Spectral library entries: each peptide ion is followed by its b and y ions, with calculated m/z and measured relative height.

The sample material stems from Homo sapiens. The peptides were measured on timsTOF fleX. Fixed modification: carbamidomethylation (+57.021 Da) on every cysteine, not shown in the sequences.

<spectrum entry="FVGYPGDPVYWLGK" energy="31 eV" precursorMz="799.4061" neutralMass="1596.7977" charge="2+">
<masses>247.144 304.166 317.218 467.229 503.298 564.282 666.361 736.330 862.482 1131.583 1294.647</masses>
<heights>44 100 45 68 93 92 71 43 44 75 60</heights>
<annotation>"b2" "b3" "y3" "b4" "y4" "b5" "y5" "b7" "y7" "y10" "y11"</annotation>
</spectrum>

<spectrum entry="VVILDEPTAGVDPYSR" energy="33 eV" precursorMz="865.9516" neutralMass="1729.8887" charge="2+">
<masses>425.312 522.267 540.339 637.294 669.382 793.384 867.482 1062.521 1191.564</masses>
<heights>72 100 82 60 31 64 65 83 62</heights>
<annotation>"b4" "y4" "b5" "y5" "b6" "y7" "b8" "y10" "y11"</annotation>
</spectrum>

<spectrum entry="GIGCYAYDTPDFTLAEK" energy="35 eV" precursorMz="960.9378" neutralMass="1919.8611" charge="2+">
<masses>276.155 388.165 460.277 551.228 561.324 622.265 708.393 785.329 900.356 920.472 1001.403 1021.520 1136.547 1299.610 1370.647</masses>
<heights>45 45 7 42 50 100 52 50 9 52 42 36 67 51 38</heights>
<annotation>"y2" "b4" "y4" "b5" "y5" "b6" "y6" "b7" "b8" "y8" "b9" "y9" "y10" "y11" "y12"</annotation>
</spectrum>

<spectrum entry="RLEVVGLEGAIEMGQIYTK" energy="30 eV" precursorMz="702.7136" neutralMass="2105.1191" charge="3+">
<masses>248.160 411.224 448.764 477.274 498.303 512.793 654.393 670.332 709.388 840.428 848.459 896.520 929.990 953.541 969.471 1024.579 1082.555 1137.663</masses>
<heights>22 42 93 54 66 100 25 41 15 32 66 68 50 9 56 11 37 39</heights>
<annotation>"y2" "y3" "b8(2+)" "b9(2+)" "b4" "b10(2+)" "b6" "y12(2+)" "y6" "y7" "b16(2+)" "b8" "b17(2+)" "b9" "y8" "b10" "y9" "b11"</annotation>
</spectrum>

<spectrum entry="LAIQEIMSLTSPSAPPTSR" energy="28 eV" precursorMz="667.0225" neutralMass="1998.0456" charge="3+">
<masses>363.199 406.717 450.233 460.251 557.299 557.304 628.341 668.398 715.373 799.438 812.426 886.470 899.458 1000.506 1100.602 1200.622</masses>
<heights>35 100 48 33 56 36 24 36 36 68 79 40 34 6 6 37</heights>
<annotation>"y3" "y8(2+)" "y9(2+)" "y4" "y11(2+)" "y5" "y6" "b6" "y7" "b7" "y8" "b8" "y9" "y10" "b10" "y12"</annotation>
</spectrum>